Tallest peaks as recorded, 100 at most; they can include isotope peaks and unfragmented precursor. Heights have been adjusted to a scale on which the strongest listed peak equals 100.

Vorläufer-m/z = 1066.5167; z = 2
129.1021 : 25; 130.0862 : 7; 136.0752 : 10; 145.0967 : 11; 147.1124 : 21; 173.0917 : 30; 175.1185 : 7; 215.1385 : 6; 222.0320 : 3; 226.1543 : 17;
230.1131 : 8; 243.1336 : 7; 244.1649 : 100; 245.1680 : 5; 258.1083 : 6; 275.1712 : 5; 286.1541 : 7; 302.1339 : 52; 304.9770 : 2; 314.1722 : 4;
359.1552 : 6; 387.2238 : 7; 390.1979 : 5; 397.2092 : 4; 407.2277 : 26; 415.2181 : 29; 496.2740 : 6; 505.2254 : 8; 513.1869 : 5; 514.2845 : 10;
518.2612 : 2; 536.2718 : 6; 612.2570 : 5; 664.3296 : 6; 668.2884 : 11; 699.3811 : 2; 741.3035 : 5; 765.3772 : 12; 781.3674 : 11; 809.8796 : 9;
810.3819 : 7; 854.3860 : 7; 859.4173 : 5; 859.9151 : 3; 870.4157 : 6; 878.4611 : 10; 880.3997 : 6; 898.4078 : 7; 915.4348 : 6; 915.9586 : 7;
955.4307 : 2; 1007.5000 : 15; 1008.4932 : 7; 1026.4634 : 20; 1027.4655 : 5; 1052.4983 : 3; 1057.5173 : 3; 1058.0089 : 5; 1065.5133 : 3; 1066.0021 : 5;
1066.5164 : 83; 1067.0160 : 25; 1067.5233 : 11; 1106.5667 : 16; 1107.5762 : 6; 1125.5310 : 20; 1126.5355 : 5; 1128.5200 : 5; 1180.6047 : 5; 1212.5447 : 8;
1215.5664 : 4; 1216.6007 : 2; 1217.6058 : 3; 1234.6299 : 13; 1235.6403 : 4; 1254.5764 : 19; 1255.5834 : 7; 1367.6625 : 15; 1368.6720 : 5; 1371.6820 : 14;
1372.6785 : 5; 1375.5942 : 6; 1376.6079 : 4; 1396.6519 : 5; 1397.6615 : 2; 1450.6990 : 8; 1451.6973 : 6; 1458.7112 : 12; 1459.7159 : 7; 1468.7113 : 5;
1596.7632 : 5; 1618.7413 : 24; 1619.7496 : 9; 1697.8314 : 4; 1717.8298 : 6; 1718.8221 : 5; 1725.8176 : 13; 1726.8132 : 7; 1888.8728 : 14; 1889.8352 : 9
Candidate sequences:
1. TAELVC(+57.02)SHQVELTQEYPK: 99%
Theoretical neutral mass: 2131.0256 Da | Precursor mass error: -3.2 ppm | Explained intensity: 86% | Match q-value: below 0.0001 | Source protein: Glycerol kinase 2 (Gk2, Q9WU65) | Residues: 32-49 | Precursor neutral mass: 2131.019 Da | Order not shown by the fragments: T1-A2
Fragment ions: 147.1124 (y1), 244.1649 (y2), 407.2277 (y3), 536.2718 (y4), 664.3296 (y5), 765.3772 (y6), 878.4611 (y7), 1007.5000 (y8), 1106.5667 (y9), 1234.6299 (y10), 1371.6820 (y11), 1458.7112 (y12), 1618.7413 (y13), 809.8796 (y13++), 1717.8298 (y14), 859.4173 (y14++), 915.9586 (y15++), 173.0917 (b2), 302.1339 (b3), 415.2181 (b4), 514.2845 (b5), 898.4078 (b8), 1026.4634 (b9), 1125.5310 (b10), 1254.5764 (b11), 1367.6625 (b12), 1468.7113 (b13), 1596.7632 (b14), 1725.8176 (b15), 1888.8728 (b16), 129.1021 (y1-H2O), 130.0862 (y1-NH3), 226.1543 (y2-H2O), 390.1979 (y3-NH3), 518.2612 (y4-H2O), 1217.6058 (y10-NH3), 397.2092 (b4-H2O), 496.2740 (b5-H2O), 880.3997 (b8-H2O), 505.2254 (b9-NH3++), 1450.6990 (b13-H2O), 145.0967 (a2), 387.2238 (a4), 870.4157 (a8), 1057.5173 (precursor-H2O++), 1058.0089 (precursor-NH3++), 1066.5164 (precursor++), 215.1385 (LT internal), 230.1131 (TQ internal), 243.1336 (EL internal), 258.1083 (QE internal), 314.1722 (AEL internal), 359.1552 (TQE internal), 513.1869 (C(+57.02)SHQ internal), 136.0752 (Y immonium), 245.1680 (y2 M+1), 810.3819 (y13++ M+1), 859.9151 (y14++ M+1), 1027.4655 (b9 M+1), 1067.0160 (precursor++ M+1), 1067.5233 (precursor++ M+2), 1107.5762 (y9 M+1), 1126.5355 (b10 M+1), 1235.6403 (y10 M+1), 1255.5834 (b11 M+1), 1368.6720 (b12 M+1), 1372.6785 (y11 M+1), 1451.6973 (b13-H2O M+1), 1459.7159 (y12 M+1), 1619.7496 (y13 M+1), 1718.8221 (y14 M+1), 1726.8132 (b15 M+1)

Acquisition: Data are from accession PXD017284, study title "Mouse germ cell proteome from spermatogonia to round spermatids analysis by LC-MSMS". Species: Mus musculus. Experimental condition: material: male germ cells; time: round spermatids; fraction: fraction 1. Protease for the digest: trypsin. The instrument was Q Exactive HF, and the fragmentation method was HCD.